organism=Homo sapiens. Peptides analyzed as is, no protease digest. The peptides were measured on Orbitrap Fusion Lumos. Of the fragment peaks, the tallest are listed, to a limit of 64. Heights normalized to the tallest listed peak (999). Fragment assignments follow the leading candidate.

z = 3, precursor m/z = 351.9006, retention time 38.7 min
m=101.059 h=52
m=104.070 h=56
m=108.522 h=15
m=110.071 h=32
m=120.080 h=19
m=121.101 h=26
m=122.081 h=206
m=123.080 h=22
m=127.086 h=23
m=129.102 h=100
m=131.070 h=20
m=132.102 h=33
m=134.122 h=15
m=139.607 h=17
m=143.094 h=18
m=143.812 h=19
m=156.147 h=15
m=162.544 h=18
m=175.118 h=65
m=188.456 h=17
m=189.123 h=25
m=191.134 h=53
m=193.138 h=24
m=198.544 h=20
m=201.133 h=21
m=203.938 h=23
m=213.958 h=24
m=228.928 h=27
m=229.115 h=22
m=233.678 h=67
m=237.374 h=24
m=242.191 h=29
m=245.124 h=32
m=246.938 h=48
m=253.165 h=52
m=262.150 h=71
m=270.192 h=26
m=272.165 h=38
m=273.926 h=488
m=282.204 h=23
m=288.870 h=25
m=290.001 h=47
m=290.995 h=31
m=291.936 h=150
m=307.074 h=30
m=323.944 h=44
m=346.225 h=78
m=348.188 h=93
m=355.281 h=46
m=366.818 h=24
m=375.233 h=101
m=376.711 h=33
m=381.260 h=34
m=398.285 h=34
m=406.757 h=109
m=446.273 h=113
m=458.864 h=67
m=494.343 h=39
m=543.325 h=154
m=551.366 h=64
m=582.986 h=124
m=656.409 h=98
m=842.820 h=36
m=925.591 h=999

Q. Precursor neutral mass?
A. 1052.680 Da, i.e. (m/z − 1.00728) × 3.

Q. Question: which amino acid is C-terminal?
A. It is arginine (R).

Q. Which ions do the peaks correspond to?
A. y(1) = 175.118 | y(2) = 262.150 | y(3) = 375.233 | y(4) = 446.273 | y(5) = 543.325 | y(5)++ = 272.165 | y(6) = 656.409 | y(7)++ = 406.757 | y(8) = 925.591 | b(3) = 398.285 | y(2)-NH3 = 245.124 | b(3)-NH3 = 381.260 | b(3)-NH3++ = 191.134 | b(4)-NH3 = 494.343 | parent-NH3+++ = 346.225 | int LR = 270.192

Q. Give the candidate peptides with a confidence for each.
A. KLRIPAISR, almost certain, 99%

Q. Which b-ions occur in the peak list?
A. b3.

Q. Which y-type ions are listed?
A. y1, y2, y3, y4, y5, y6, y7 and y8.

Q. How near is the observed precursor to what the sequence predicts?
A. Taking 351.9012 as the calculated m/z, the error equals -1.8 ppm.

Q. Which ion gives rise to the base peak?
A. m/z 925.591 is due to y(8), that is, the last 8 residues (LRIPAISR), charge 1+.